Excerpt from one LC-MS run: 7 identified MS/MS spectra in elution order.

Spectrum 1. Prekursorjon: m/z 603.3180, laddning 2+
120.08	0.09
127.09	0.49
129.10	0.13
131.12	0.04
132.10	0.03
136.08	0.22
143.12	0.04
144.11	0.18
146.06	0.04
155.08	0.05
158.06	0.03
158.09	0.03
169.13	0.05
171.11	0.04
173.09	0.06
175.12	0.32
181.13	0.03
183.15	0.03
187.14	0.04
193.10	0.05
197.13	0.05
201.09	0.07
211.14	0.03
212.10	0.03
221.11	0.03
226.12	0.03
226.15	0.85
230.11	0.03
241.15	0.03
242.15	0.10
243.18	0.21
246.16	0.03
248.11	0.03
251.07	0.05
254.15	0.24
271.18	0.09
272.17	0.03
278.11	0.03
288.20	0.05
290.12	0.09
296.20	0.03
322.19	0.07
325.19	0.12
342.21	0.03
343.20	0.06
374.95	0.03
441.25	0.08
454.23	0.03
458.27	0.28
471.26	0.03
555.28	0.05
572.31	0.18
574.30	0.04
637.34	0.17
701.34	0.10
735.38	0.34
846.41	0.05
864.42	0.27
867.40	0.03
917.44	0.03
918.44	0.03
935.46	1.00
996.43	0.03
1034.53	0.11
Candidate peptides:
1. K[Carbamyl]VAEYNPSVR (prob. 85%)
Calculated monoisotopic mass: 1204.6200 Da
Precursor error: +1.2 ppm
Bonds covered: 7 of 9
Source protein: ubiquitinyl hydrolase 1 (PTSG_12872, F2UMB7)
Measured neutral mass: 1204.621 Da
Order taken from the database: P7-V9
Peak annotations: [(136.08, "immonium Y"), (143.12, "internal-VA-CO"), (144.11, "a(1)"), (158.09, "y(1)-NH3"), (171.11, "internal-VA"), (173.09, "internal-AE-CO"), (175.12, "y(1)"), (201.09, "internal-AE"), (212.10, "internal-NP"), (243.18, "a(2)"), (254.15, "b(2)-NH3"), (271.18, "b(2)"), (278.11, "internal-YN"), (325.19, "b(3)-NH3"), (342.21, "b(3)"), (441.25, "y(4)-NH3"), (454.23, "b(4)-NH3"), (458.27, "y(4)"), (471.26, "b(4)"), (555.28, "y(5)-NH3"), (572.31, "y(5)"), (735.38, "y(6)"), (846.41, "y(7)-H2O"), (864.42, "y(7)"), (917.44, "y(8)-H2O"), (918.44, "y(8)-NH3"), (935.46, "y(8)"), (1034.53, "y(9)")]

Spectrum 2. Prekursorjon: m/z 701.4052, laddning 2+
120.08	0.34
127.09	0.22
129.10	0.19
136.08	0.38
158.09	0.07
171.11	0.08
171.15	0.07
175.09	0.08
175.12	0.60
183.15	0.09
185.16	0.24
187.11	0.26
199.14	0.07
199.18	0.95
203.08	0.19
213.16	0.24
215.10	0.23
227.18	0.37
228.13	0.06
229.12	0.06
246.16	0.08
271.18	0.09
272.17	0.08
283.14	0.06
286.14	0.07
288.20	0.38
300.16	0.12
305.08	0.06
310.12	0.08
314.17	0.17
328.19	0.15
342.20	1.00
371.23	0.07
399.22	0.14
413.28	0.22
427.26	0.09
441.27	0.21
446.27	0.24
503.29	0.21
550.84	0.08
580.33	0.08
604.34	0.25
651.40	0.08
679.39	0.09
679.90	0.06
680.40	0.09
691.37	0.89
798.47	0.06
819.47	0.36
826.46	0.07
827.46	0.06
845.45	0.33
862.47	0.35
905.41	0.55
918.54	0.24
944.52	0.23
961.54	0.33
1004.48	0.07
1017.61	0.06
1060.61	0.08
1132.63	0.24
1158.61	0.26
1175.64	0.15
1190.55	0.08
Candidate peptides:
1. LIDVVK[Carbamyl]STGTVAR (prob. 90%)
Calculated monoisotopic mass: 1400.7987 Da
Precursor error: -2.1 ppm
Bonds covered: 10 of 12
Source protein: Coiled-coil domain-containing protein 22 homolog (PTSG_03231, F2U4L3)
Measured neutral mass: 1400.796 Da
Order taken from the database: T10-V11
Peak annotations: [(158.09, "y(1)-NH3"), (171.11, "internal-VA"), (171.15, "internal-VV-CO"), (175.12, "y(1)"), (187.11, "internal-DV-CO"), (199.14, "internal-VV"), (199.18, "a(2)"), (215.10, "internal-DV"), (227.18, "b(2)"), (229.12, "internal-ID"), (246.16, "y(2)"), (271.18, "internal-VK[Carbamyl]"), (314.17, "internal-DVV"), (328.19, "internal-IDV"), (342.20, "b(3)"), (413.28, "a(4)"), (427.26, "internal-IDVV"), (441.27, "b(4)"), (446.27, "y(4)"), (503.29, "y(5)"), (604.34, "y(6)"), (691.37, "y(7)"), (798.47, "b(7)"), (845.45, "y(8)-NH3"), (862.47, "y(8)"), (944.52, "y(9)-NH3"), (961.54, "y(9)"), (1060.61, "y(10)"), (1158.61, "y(11)-NH3"), (1175.64, "y(11)")]

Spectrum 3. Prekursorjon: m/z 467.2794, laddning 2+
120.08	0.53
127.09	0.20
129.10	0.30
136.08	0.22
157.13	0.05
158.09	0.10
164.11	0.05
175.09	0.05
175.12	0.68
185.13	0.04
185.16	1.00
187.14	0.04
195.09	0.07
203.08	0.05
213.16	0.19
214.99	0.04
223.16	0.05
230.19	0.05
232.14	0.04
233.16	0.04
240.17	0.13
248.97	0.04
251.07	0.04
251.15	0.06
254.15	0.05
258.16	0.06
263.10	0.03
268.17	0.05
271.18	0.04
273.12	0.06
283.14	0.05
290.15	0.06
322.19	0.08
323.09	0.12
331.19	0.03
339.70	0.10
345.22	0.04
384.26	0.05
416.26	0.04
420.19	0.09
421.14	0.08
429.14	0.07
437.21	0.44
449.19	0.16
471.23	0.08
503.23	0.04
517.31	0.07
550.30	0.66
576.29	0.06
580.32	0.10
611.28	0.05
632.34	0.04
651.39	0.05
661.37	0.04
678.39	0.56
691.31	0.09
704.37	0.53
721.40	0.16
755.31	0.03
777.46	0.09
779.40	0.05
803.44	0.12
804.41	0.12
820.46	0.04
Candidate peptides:
1. LVK[Carbamyl]IFDR (prob. 85%)
Calculated monoisotopic mass: 932.5444 Da
Precursor error: -0.1 ppm
Bonds covered: 6 of 6
Source protein: ubiquitinyl hydrolase 1 (PTSG_09392, F2UMH7)
Measured neutral mass: 932.544 Da
Order taken from the database: none
Peak annotations: [(120.08, "immonium F"), (158.09, "y(1)-NH3"), (175.12, "y(1)"), (185.16, "a(2)"), (213.16, "b(2)"), (240.17, "b(4)-H2O^2"), (263.10, "internal-FD"), (271.18, "internal-VK[Carbamyl]"), (273.12, "y(2)-NH3"), (290.15, "y(2)"), (384.26, "b(3)"), (420.19, "y(3)-NH3"), (437.21, "y(3)"), (550.30, "y(4)"), (704.37, "y(5)-NH3"), (721.40, "y(5)"), (803.44, "y(6)-NH3"), (820.46, "y(6)")]

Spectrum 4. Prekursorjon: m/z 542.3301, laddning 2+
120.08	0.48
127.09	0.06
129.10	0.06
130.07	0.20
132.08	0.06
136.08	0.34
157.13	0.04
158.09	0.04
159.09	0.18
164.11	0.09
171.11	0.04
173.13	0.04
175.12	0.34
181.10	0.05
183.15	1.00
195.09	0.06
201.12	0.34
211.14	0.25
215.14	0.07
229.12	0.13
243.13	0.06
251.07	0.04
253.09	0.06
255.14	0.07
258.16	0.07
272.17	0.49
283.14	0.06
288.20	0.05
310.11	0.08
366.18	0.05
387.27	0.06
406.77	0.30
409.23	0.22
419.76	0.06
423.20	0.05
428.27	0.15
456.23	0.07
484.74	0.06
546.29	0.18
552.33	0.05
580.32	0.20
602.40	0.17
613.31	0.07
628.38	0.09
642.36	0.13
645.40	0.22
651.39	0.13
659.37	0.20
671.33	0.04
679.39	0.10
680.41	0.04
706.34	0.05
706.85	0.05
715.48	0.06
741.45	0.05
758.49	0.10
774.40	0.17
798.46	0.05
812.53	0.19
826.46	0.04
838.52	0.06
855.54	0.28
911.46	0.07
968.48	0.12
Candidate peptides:
1. VEPLSK[Carbamyl]VLR (prob. 90%)
Calculated monoisotopic mass: 1082.6448 Da
Precursor error: +0.8 ppm
Bonds covered: 6 of 8
Source protein: Uncharacterized protein (PTSG_01884, F2TZ85)
Measured neutral mass: 1082.646 Da
Order taken from the database: V1-E2, S5-K6
Peak annotations: [(158.09, "y(1)-NH3"), (175.12, "y(1)"), (201.12, "a(2)"), (229.12, "b(2)"), (288.20, "y(2)"), (387.27, "y(3)"), (419.76, "y(7)-NH3^2"), (428.27, "y(7)^2"), (628.38, "y(5)-NH3"), (645.40, "y(5)"), (758.49, "y(6)"), (838.52, "y(7)-NH3"), (855.54, "y(7)")]

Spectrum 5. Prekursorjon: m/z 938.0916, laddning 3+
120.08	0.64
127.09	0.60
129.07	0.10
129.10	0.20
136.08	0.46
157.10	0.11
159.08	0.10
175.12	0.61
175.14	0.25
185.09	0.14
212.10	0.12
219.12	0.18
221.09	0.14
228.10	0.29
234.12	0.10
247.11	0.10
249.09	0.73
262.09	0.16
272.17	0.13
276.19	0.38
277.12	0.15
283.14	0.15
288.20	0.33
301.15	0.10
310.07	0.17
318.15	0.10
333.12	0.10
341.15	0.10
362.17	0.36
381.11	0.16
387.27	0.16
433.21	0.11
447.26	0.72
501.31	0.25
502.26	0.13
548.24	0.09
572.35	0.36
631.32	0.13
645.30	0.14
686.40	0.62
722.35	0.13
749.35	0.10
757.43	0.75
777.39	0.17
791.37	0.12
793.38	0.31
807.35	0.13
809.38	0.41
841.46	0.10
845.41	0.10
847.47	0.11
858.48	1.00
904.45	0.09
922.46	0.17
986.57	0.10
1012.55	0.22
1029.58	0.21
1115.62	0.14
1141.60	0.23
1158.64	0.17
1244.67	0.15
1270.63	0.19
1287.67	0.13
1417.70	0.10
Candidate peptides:
1. M[Oxidation]TLADGSDGVDDANFEEK[Carbamyl]TANANVLR (prob. 90%)
Calculated monoisotopic mass: 2811.2617 Da
Precursor error: -3.1 ppm
Bonds covered: 15 of 25
Source protein: leucine--tRNA ligase (PTSG_10153, F2UQG4)
Measured neutral mass: 2811.253 Da
Order taken from the database: M1-T2, G6-F15
Peak annotations: [(120.08, "immonium F"), (129.10, "internal-GV-CO"), (157.10, "internal-GV"), (175.12, "y(1)"), (185.09, "b(2)-CH4SO"), (221.09, "a(2)"), (249.09, "b(2)"), (277.12, "internal-FE"), (283.14, "internal-EK[Carbamyl]-H2O"), (288.20, "y(2)"), (301.15, "internal-EK[Carbamyl]"), (362.17, "b(3)"), (387.27, "y(3)"), (433.21, "b(4)"), (501.31, "y(4)"), (548.24, "b(5)"), (572.35, "y(5)"), (686.40, "y(6)"), (757.43, "y(7)"), (841.46, "y(8)-NH3"), (858.48, "y(8)"), (1012.55, "y(9)-NH3"), (1029.58, "y(9)"), (1141.60, "y(10)-NH3"), (1158.64, "y(10)"), (1270.63, "y(11)-NH3"), (1287.67, "y(11)"), (1417.70, "y(12)-NH3")]

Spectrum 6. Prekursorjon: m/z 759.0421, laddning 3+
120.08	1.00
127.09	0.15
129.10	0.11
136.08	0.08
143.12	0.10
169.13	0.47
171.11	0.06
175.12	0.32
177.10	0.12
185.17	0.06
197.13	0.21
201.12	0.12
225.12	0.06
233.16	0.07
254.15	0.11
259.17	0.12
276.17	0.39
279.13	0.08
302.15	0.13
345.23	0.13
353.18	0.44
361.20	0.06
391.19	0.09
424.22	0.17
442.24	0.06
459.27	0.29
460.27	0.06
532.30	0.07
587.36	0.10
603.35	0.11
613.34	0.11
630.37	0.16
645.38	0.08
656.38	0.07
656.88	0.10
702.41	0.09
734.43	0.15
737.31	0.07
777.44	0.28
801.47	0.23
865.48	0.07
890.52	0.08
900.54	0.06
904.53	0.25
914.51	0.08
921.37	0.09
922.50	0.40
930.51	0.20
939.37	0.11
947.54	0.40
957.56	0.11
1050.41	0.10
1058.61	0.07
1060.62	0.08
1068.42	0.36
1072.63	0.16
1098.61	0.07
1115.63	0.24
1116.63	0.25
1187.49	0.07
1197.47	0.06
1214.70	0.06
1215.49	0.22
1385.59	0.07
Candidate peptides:
1. EVQNHESDEFLGLFK[Carbamyl]NGLR (prob. 90%)
Calculated monoisotopic mass: 2274.1029 Da
Precursor error: +0.7 ppm
Bonds covered: 11 of 18
Measured neutral mass: 2274.104 Da
Order taken from the database: E1-E6, S7-D8, G17-L18
Peak annotations: [(120.08, "immonium F"), (143.12, "internal-LG-CO"), (171.11, "internal-LG"), (175.12, "y(1)"), (201.12, "a(2)"), (345.23, "y(3)"), (442.24, "y(4)-NH3"), (459.27, "y(4)"), (613.34, "y(5)-NH3"), (630.37, "y(5)"), (737.31, "b(6)"), (777.44, "y(6)"), (890.52, "y(7)"), (921.37, "b(8)-H2O"), (930.51, "y(8)-NH3"), (939.37, "b(8)"), (947.54, "y(8)"), (1050.41, "b(9)-H2O"), (1060.62, "y(9)"), (1068.42, "b(9)"), (1187.49, "a(10)"), (1197.47, "b(10)-H2O"), (1215.49, "b(10)"), (1385.59, "b(12)")]

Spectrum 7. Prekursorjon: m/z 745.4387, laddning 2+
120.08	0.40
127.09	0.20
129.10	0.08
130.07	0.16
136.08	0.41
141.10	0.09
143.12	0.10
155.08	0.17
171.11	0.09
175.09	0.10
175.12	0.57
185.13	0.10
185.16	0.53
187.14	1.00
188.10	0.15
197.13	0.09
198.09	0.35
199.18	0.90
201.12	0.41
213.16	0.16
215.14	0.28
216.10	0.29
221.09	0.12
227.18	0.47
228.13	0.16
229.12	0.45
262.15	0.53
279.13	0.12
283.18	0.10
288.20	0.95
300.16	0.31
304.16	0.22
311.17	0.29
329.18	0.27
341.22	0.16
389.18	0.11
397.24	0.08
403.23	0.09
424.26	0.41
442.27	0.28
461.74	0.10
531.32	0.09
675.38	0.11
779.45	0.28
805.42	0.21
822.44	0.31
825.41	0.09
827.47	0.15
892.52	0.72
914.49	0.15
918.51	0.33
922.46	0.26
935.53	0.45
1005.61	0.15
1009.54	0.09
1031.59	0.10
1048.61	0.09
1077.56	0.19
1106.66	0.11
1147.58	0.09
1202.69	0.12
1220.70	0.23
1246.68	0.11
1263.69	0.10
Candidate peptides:
1. LINTIIFTK[Carbamyl]DLR (prob. 85%)
Calculated monoisotopic mass: 1488.8664 Da
Precursor error: -2.4 ppm
Bonds covered: 9 of 11
Source protein: AP-3 complex subunit beta-1 (PTSG_10835, F2URI3)
Measured neutral mass: 1488.863 Da
Order taken from the database: T8-K9
Peak annotations: [(120.08, "immonium F"), (175.12, "y(1)"), (199.18, "a(2)"), (227.18, "b(2)"), (288.20, "y(2)"), (311.17, "internal-INT-H2O"), (329.18, "internal-INT"), (341.22, "b(3)"), (403.23, "y(3)"), (424.26, "b(4)-H2O"), (442.27, "b(4)"), (675.38, "y(5)"), (805.42, "y(6)-NH3"), (822.44, "y(6)"), (918.51, "y(7)-NH3"), (935.53, "y(7)"), (1031.59, "y(8)-NH3"), (1048.61, "y(8)"), (1246.68, "y(10)-NH3")]

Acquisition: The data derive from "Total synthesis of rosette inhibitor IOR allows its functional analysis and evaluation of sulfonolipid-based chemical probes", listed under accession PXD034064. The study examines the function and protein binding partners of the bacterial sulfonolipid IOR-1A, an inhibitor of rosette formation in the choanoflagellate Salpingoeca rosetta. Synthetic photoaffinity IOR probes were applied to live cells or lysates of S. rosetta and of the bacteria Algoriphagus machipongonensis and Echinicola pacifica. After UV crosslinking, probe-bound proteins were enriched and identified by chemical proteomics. Peptides were generated by digestion with trypsin.